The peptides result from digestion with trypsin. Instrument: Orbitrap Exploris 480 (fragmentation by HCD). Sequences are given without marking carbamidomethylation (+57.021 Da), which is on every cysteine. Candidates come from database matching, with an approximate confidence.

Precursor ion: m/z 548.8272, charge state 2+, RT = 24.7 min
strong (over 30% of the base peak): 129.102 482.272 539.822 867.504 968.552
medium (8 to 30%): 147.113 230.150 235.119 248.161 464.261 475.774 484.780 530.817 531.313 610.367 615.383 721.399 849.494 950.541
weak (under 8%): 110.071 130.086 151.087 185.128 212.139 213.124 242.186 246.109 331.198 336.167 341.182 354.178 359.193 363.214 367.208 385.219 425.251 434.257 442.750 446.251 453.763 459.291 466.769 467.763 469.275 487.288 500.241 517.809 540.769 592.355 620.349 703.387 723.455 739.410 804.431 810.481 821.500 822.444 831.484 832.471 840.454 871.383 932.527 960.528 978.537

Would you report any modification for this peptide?
No, none.

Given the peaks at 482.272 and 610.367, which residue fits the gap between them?
Difference 128.095, in line with lysine (K) (residue mass 128.095).

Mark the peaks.
110.07: imm(H) | 129.10: y1-H2O | 130.09: y1-NH3 | 147.11: y1 | 212.14: b2-H2O | 213.12: b2-NH3 | 230.15: b2 | 235.12: int(PH) | 242.19: int(IK) | 246.11: int(TGS) | 248.16: y2 | 336.17: int(PHT) | 359.19: int(TGSI) | 363.21: int(KPH) | 367.21: y3-H2O | 385.22: y3 | 425.25: b8++ | 434.26: y8++ | 459.29: a5 | 464.26: y4-H2O | 466.77: b9-H2O++ | 469.28: b5-H2O | 475.77: b9++ | 482.27: y4 | 484.78: y9++ | 487.29: b5 | 539.82: precursor-H2O++ | 592.36: y5-H2O | 610.37: y5 | 615.38: b6 | 723.46: y6 | 810.48: y7 | 821.50: a8 | 831.48: b8-H2O | 832.47: b8-NH3 | 849.49: b8 | 867.50: y8 | 932.53: b9-H2O | 950.54: b9 | 968.55: y9

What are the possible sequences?
KTGSIKPHTK
Certainty: high, 99%
Could also be: none close

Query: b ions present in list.
b2, b5, b6, b8 and b9.

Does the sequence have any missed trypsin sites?
Number missed: 1, directly after K1.

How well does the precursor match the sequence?
The theoretical value, m/z 548.8273, yields a relative error of -0.2 ppm.

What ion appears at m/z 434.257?
The signal at m/z 434.257 is annotated y8++: the last 8 residues (GSIKPHTK), charge 2+.